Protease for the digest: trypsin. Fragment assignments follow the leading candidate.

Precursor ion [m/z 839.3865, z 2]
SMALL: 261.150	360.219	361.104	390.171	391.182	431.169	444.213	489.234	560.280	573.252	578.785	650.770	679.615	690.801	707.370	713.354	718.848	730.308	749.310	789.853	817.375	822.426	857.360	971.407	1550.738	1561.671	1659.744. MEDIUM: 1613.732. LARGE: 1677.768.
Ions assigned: 1677.768 parent; 707.370 y6; 261.150 y2; 390.171 b3; 489.234 b4; 360.219 y3; 971.407 b8; 560.280 b5; 857.360 b7; 650.770 b11-H2O^2+
Ranking:
- [Carbamidomethyl]-ANFVAC[Carbamidomethyl]HNPSYVNK (prob. 0.35)
Measured neutral mass: 1676.758 Da